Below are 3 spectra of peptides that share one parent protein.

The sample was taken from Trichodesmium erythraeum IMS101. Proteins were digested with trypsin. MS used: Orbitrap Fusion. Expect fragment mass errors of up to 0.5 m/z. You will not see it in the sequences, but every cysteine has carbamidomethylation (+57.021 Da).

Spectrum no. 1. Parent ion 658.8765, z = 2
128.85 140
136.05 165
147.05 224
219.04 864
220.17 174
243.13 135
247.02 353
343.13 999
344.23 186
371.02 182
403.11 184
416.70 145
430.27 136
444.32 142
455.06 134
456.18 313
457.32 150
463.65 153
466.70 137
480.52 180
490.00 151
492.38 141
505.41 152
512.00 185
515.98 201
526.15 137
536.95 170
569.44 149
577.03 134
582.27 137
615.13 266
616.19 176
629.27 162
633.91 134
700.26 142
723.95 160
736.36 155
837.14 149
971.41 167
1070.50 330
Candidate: FVVDATDLIPVK
Match probability: 99%
Other candidates: -
What each peak is:
147.05  y1
219.04  a2
247.02  b2
343.13  y3
456.18  y4
569.44  y5
615.13  b6-H2O
971.41  y9
1070.50  y10

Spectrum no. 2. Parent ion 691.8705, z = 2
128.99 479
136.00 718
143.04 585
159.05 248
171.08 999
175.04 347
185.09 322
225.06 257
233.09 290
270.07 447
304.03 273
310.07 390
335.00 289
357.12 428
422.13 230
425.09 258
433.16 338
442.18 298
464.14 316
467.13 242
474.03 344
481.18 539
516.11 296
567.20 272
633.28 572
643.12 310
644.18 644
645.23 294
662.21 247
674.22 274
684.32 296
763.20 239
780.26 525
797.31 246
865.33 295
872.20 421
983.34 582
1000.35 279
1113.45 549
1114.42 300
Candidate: VAVLQDLYGNYK
Match probability: 99%
Other candidates: -
What each peak is:
128.99  y1-H2O
136.00  Imm-Y
143.04  a2
171.08  b2
270.07  b3
310.07  y2
464.14  y4-NH3
481.18  y4
644.18  y5
645.23  y5 iso1
872.20  y7
1000.35  y8
1113.45  y9
1114.42  y9 iso1

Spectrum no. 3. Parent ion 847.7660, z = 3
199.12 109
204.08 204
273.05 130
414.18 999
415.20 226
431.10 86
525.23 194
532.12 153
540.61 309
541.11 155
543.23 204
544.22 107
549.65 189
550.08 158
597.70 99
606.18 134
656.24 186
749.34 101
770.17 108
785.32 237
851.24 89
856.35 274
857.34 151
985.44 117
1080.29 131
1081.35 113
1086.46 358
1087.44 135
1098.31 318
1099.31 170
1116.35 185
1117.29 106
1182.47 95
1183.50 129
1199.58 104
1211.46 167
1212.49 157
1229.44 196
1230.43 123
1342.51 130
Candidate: NWTTHNSSSTILLTEAEIEPLGK
Match probability: 99%
Other candidates: -
What each peak is:
204.08  y2
273.05  a2
414.18  y4
415.20  y4 iso1
525.23  y5-H2O
543.23  y5
606.18  b11-H2O 2+
656.24  y6
785.32  y7
851.24  y16 2+
856.35  y8
857.34  y8 iso1
985.44  y9
1086.46  y10
1087.44  y10 iso1
1098.31  b10-H2O
1116.35  b10
1117.29  b10 iso1
1182.47  y11-NH3
1199.58  y11
1211.46  b11-H2O
1212.49  b11-H2O iso1
1229.44  b11
1230.43  b11 iso1
1342.51  b12

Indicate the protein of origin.
Protein splicing site (Tery_0425, Q119D9).